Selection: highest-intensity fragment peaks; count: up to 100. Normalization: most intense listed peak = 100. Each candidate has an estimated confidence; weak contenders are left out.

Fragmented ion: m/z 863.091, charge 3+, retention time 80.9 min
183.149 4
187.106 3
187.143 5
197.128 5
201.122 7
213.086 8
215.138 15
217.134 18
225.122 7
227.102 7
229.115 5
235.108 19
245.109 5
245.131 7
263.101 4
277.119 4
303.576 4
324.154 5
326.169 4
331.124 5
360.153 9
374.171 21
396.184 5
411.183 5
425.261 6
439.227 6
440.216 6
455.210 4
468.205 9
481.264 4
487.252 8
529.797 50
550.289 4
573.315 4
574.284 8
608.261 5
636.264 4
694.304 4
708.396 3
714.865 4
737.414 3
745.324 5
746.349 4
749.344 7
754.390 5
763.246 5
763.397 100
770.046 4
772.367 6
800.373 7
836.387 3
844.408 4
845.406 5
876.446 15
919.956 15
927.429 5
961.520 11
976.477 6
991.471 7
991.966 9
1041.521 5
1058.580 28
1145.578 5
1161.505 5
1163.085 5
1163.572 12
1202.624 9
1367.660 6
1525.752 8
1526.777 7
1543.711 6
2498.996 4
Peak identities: y(3) +LHR 425.261, y(8) 961.520, y(8)++ 481.264, y(9) +P 1058.580, y(9)++ 529.797, y(10)++ +S 573.315, y(11) +G 1202.624, y(13)++ +PE 714.865, y(14) +P 1525.752, y(14)++ 763.397, y(16)++ +PE 876.446, y(17)++ +S 919.956, y(21)++ 1163.085, b(2) +DF 263.101, b(3) +P 360.153, b(5) +FE 636.264, b(6) +L 749.344, b(7) +S 836.387, y(14)-H2O++ 754.390, a(2) 235.108, int(LS) 201.122, int(PE) 227.102, int(PEP) 324.154, int(PFE) 374.171, int(SPEP) 411.183, int(PPEGS) 468.205, int(PFEL) 487.252, int(PFELS) 574.284
Candidate: DFPFELSPEPPEGSPPGPWVLHR (0.99)
Elemental formula: C122H171N29O34
Calculated mass: 2586.2543 Da
Share of listed intensity explained: 60%
Bonds covered: 12 of 22
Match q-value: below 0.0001
Protein match: N-terminal kinase-like protein (SCYL1, A6QLH6)
Protein's organism: Bos taurus
Neutral mass: 2586.251 Da

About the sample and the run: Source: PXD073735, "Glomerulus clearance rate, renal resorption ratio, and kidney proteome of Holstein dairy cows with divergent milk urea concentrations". Source organism: Bos taurus. Sample details: strain: German Holstein; material: kidney cortex and medulla; medium: total mixed ration, 15% crude protein. Proteins were proteolysed with trypsin. Data were collected on Q Exactive HF.